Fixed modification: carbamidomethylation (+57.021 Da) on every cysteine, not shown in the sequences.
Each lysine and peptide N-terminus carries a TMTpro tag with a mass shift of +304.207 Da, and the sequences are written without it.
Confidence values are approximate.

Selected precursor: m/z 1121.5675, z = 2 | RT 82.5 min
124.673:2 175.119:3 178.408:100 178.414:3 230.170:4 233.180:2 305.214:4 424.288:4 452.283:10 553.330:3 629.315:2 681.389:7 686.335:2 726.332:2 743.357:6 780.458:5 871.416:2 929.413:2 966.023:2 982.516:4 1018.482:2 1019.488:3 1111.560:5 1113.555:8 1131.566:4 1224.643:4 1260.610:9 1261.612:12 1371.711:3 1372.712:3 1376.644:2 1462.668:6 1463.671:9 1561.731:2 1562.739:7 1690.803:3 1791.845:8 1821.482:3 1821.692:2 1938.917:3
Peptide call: FTQVSDELFQGGPNWGR
How sure: very high
Other candidates: nothing close
Formula: C95[13C]7H149N25[15N]2O30
Cleavages seen: 12 of 16
Protein match: Bcl-2-like protein 2 (BCL2L2, Q92843)
Protein positions: 79-95
Precursor neutral mass: 2241.120 Da
Order not fixed by the main ion series: S5-D6, P13-G16
Annotated peaks:
124.673 2 none
175.119 3 y1
178.408 100 none
178.414 3 none
230.170 4 none
233.180 2 none
305.214 4 tag ion
424.288 4 a1
452.283 10 b1
553.330 3 b2
629.315 2 y5
681.389 7 b3
686.335 2 y6
726.332 2 y7-NH3
743.357 6 y7
780.458 5 b4
871.416 2 y8
929.413 2 none
966.023 2 none
982.516 4 b6
1018.482 2 y9
1019.488 3 none
1111.560 5 b7
1113.555 8 none
1131.566 4 y10
1224.643 4 b8
1260.610 9 y11
1261.612 12 y11 M+1
1371.711 3 b9
1372.712 3 b9 M+1
1376.644 2 none
1462.668 6 y13
1463.671 9 y13 M+1
1561.731 2 y14
1562.739 7 none
1690.803 3 none
1791.845 8 none
1821.482 3 none
1821.692 2 none
1938.917 3 none

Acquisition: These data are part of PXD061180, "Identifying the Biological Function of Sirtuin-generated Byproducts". Species sampled: Homo sapiens. Sample details: strain: HCT116; material: cell lysate; extract: soluble fraction after 48-58 °C heat gradient; multiplexed treatments: water control, O-acetyl-ADP-ribose, ADP-ribose, nicotinamide, NAD, AMP (1 mM each). The peptides come from proteins digested with trypsin. The measurements used Orbitrap Fusion Lumos as the mass spectrometer and HCD for fragmentation.